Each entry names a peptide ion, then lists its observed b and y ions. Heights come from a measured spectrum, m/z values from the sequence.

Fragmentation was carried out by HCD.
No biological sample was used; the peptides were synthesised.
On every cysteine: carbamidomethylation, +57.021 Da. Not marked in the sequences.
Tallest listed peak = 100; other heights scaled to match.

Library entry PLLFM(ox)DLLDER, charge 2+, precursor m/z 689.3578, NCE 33
• 175.119|15% = y1
• 211.144|100% = b2
• 304.162|77% = y2
• 324.228|35% = b3
• 419.188|10% = y3
• 454.213|2% = y7++
• 471.297|6% = b4
• 527.747|7% = y8++
• 532.273|9% = y4
• 584.289|3% = y9++
• 618.332|3% = b5
• 640.831|2% = y10++
• 645.357|20% = y5
• 733.359|6% = b6
• 760.384|24% = y6
• 846.443|3% = b7
• 907.419|26% = y7
• 959.527|2% = b8
• 1054.487|43% = y8
• 1074.554|7% = b9
• 1167.571|39% = y9
• 1280.656|9% = y10

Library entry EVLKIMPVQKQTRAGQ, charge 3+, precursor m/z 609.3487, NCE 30
• 147.076|32% = y1
• 204.098|3% = y2
• 229.118|54% = b2
• 330.675|5% = y6++
• 342.202|8% = b3
• 394.722|27% = y7++
• 406.241|5% = b7++
• 431.236|8% = y4
• 458.752|14% = y8++
• 470.297|8% = b4
• 532.284|43% = y5
• 556.812|78% = y10++
• 583.381|19% = b5
• 622.332|62% = y11++
• 647.881|3% = b11++
• 660.342|100% = y6
• 678.874|76% = y12++
• 714.422|27% = b6
• 742.922|68% = y13++
• 788.437|70% = y7
• 799.464|57% = y14++
• 811.475|3% = b7
• 910.543|19% = b8
• 916.496|32% = y8
• 1015.564|5% = y9
• 1038.602|5% = b9
• 1112.617|19% = y10
• 1243.658|3% = y11

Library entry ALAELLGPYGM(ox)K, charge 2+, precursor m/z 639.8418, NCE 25
• 147.113|2% = y1
• 185.128|26% = b2
• 256.166|14% = b3
• 294.148|2% = y2
• 351.170|6% = y3
• 385.208|24% = b4
• 447.741|3% = y8++
• 498.292|34% = b5
• 512.263|1% = y9++
• 547.781|6% = y10++
• 611.286|21% = y5
• 611.376|19% = b6
• 668.307|100% = y6
• 668.398|4% = b7
• 781.391|47% = y7
• 894.475|22% = y8
• 1023.518|14% = y9
• 1094.555|21% = y10

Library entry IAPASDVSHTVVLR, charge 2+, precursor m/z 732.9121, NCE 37
• 175.119|33% = y1
• 185.128|13% = b2
• 282.181|4% = b3
• 288.203|10% = y2
• 387.271|13% = y3
• 406.243|8% = y7++
• 455.777|7% = y8++
• 486.340|13% = y4
• 513.291|8% = y9++
• 556.807|30% = y10++
• 587.388|38% = y5
• 592.325|26% = y11++
• 640.852|64% = y12++
• 676.370|7% = y13++
• 724.446|44% = y6
• 811.478|100% = y7
• 910.547|42% = y8
• 1025.574|27% = y9
• 1112.606|67% = y10
• 1183.643|48% = y11
• 1280.696|39% = y12

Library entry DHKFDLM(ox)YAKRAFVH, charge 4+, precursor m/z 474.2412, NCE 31
• 156.077|100% = y1
• 253.093|55% = b2
• 255.145|6% = y2
• 264.632|4% = b4++
• 322.145|24% = b5++
• 331.187|5% = y8+++
• 378.687|10% = b6++
• 379.227|6% = y6++
• 380.199|6% = y9+++
• 381.188|7% = b3
• 402.214|2% = y3
• 414.746|24% = y7++
• 417.894|18% = y10+++
• 452.205|3% = b7++
• 456.236|3% = y11+++
• 496.277|79% = y8++
• 505.259|6% = y12+++
• 528.257|13% = b4
• 547.273|5% = b13+++
• 547.957|23% = y13+++
• 569.795|30% = y9++
• 580.296|6% = b14+++
• 593.643|3% = y14+++
• 629.352|2% = y5
• 643.283|15% = b5
• 683.850|5% = y11++
• 756.367|4% = b6
• 828.484|2% = y7
• 991.547|2% = y8

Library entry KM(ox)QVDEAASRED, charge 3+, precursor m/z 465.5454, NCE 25
• 134.045|7% = y1
• 253.614|1% = y4++
• 263.087|1% = y2
• 276.138|2% = b2
• 289.132|17% = y5++
• 309.649|11% = b5++
• 324.651|11% = y6++
• 374.171|15% = b6++
• 389.172|2% = y7++
• 404.196|8% = b3
• 409.689|13% = b7++
• 419.188|8% = y3
• 445.208|3% = b8++
• 446.686|2% = y8++
• 503.265|19% = b4
• 506.221|70% = y4
• 566.774|3% = b10++
• 577.258|100% = y5
• 618.292|27% = b5
• 631.296|5% = b11++
• 648.295|36% = y6
• 747.334|49% = b6
• 777.337|9% = y7
• 818.371|19% = b7
• 892.364|2% = y8

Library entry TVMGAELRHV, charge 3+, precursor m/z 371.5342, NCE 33
• 118.086|4% = y1
• 201.123|15% = b2
• 255.145|18% = y2
• 262.669|4% = y4++
• 327.190|3% = y5++
• 362.709|7% = y6++
• 391.219|15% = y7++
• 411.246|11% = y3
• 456.740|4% = y8++
• 524.330|38% = y4
• 653.373|27% = y5
• 724.410|21% = y6
• 781.432|100% = y7
• 912.472|4% = y8

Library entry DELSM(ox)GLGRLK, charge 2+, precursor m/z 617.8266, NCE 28
• 147.113|19% = y1
• 245.077|100% = b2
• 260.197|15% = y2
• 358.161|33% = b3
• 395.734|9% = y7++
• 416.298|7% = y3
• 439.250|59% = y8++
• 445.193|16% = b4
• 473.319|38% = y4
• 488.232|9% = b9++
• 495.792|93% = y9++
• 560.313|48% = y10++
• 592.228|3% = b5
• 643.425|69% = y6
• 649.250|4% = b6
• 762.334|3% = b7
• 790.460|33% = y7
• 877.492|66% = y8
• 975.456|9% = b9
• 990.576|12% = y9
• 1088.541|11% = b10

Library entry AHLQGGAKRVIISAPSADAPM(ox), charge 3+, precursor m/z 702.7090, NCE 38
• 166.053|22% = y1
• 209.103|41% = b2
• 263.106|100% = y2
• 322.187|19% = b3
• 334.143|4% = y3
• 450.246|4% = b4
• 566.341|3% = b11++
• 622.883|2% = b12++
• 666.399|3% = b13++
• 701.917|7% = b14++
• 793.960|1% = b16++
• 886.992|5% = b18++
• 1402.828|3% = b14

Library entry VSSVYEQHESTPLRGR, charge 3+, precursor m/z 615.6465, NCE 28
• 175.119|2% = y1
• 187.108|28% = b2
• 232.140|2% = y2
• 274.140|8% = b3
• 299.693|1% = y5++
• 373.208|3% = b4
• 393.733|6% = y7++
• 458.254|6% = y8++
• 526.783|17% = y9++
• 590.813|25% = y10++
• 655.334|38% = y11++
• 736.866|100% = y12++
• 786.400|23% = y13++
• 829.916|74% = y14++
• 873.432|70% = y15++

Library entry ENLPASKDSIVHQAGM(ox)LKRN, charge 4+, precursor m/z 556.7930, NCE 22
• 133.061|16% = y1
• 244.093|21% = b2
• 357.177|11% = b3
• 457.250|11% = y12+++
• 535.780|11% = y9++
• 585.314|5% = y10++
• 623.332|100% = y17+++
• 661.026|16% = y18+++

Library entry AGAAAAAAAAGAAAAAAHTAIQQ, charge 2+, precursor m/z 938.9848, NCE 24
• 147.076|10% = y1
• 200.103|3% = b3
• 271.140|10% = b4
• 275.135|75% = y2
• 342.177|27% = b5
• 388.219|22% = y3
• 413.214|47% = b6
• 459.256|3% = y4
• 484.251|68% = b7
• 555.289|85% = b8
• 560.304|6% = y5
• 626.326|95% = b9
• 697.363|100% = y6
• 709.860|4% = b19++
• 745.379|12% = b20++
• 754.384|39% = b11
• 768.400|29% = y7
• 801.921|14% = b21++
• 825.421|46% = b12
• 839.437|36% = y8
• 865.950|22% = b22++
• 896.458|40% = b13
• 910.474|40% = y9
• 967.496|28% = b14
• 981.511|44% = y10
• 1038.533|18% = b15
• 1052.548|45% = y11
• 1109.570|10% = b16
• 1123.585|23% = y12
• 1180.607|94% = y13
• 1251.644|54% = y14
• 1317.666|5% = b18
• 1322.681|43% = y15
• 1393.718|29% = y16
• 1418.714|4% = b19
• 1464.755|19% = y17
• 1489.751|20% = b20
• 1535.792|8% = y18
• 1602.835|62% = b21
• 1606.830|2% = y19
• 1730.893|3% = b22

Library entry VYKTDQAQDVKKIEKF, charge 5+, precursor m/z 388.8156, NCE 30
• 166.086|79% = y1
• 263.139|25% = b2
• 294.181|92% = y2
• 297.860|67% = y7+++
• 396.753|79% = y6++
• 423.224|33% = y3
• 446.287|100% = y7++
• 503.800|83% = y8++
• 536.308|50% = y4
• 559.977|29% = y14+++
• 567.830|46% = y9++
• 603.348|88% = y10++
• 664.403|75% = y5
• 667.377|12% = y11++
• 724.891|12% = y12++
• 775.415|17% = y13++
• 792.498|46% = y6
• 891.566|17% = y7
• 1006.593|12% = y8